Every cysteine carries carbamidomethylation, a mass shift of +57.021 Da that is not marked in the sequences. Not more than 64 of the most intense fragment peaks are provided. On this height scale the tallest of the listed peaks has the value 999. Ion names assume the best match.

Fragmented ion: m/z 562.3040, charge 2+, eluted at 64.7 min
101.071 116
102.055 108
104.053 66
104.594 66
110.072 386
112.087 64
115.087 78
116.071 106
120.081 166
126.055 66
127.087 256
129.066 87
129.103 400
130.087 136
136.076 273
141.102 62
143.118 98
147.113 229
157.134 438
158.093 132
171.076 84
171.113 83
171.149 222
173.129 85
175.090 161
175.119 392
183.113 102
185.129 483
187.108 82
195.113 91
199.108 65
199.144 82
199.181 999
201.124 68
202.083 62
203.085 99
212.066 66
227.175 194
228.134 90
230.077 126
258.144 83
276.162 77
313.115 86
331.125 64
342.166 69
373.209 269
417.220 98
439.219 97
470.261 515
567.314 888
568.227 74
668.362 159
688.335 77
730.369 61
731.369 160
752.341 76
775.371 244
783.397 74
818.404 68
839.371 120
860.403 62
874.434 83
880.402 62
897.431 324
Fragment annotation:
a2 199.181
y5 567.314
y4 470.261
y1-H2O 129.103
y8 897.431
y3 373.209
y1 147.113
b2 227.175
y6 668.362
y1-NH3 130.087
imm E 102.055
b4-NH3 439.219
internal-NDT-H2O 313.115
y2-H2O 258.144
internal-NDT 331.125
y8-NH3 880.402
First choice: LINDTPPPEK
Certainty: high
Mass error: +1.2 ppm | Matched intensity: 42% | Bonds covered: 6 of 9 | Protein's organism: Bordetella bronchiseptica | Peptide ends: one end was not made by the enzyme | Residues the ladder does not order: N3-D4, P8-E9

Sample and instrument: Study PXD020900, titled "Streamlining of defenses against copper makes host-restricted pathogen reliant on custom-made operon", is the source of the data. The sample was taken from Bordetella bronchiseptica. Recorded for this sample: material: cells; medium: Stainer-Scholte medium. Digestion enzyme: trypsin. The data come from Q Exactive.